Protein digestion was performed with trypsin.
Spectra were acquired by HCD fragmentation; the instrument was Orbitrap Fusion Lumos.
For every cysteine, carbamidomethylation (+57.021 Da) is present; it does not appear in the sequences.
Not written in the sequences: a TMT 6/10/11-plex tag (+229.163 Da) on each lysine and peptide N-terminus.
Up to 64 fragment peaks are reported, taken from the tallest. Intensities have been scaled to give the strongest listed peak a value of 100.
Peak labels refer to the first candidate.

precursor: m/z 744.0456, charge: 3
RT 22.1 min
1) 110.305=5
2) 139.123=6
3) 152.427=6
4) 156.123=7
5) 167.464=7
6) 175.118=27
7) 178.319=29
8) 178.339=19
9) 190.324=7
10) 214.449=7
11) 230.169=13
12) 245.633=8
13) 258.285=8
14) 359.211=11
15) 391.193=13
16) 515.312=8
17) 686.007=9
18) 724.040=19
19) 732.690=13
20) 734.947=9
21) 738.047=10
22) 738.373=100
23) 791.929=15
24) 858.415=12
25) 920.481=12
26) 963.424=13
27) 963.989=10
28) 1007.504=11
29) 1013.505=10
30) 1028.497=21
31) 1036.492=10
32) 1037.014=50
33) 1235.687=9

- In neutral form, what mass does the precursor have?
  2229.115 Da, calculated as (m/z − 1.00728) × 3.

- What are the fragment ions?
  175.118 y1, 391.193 y3, 963.424 y7, 858.415 y11^2+, 359.211 b1, 515.312 b2, 791.929 b8^2+, 920.481 b10^2+, 963.989 b11^2+, 1028.497 b12^2+, 738.047 precursor-18^3+, 738.373 precursor-17^3+, 230.169 cleaved tag

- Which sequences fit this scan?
  ERHEKEWEQESER (confidence 0.99)

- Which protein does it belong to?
  PHD finger protein 3 (PHF3, Q92576), residues 1933 to 1945.

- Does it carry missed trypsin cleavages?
  Missed after R2 and K5; count 2.

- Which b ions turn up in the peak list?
  b1, b2, b8, b10, b11 and b12.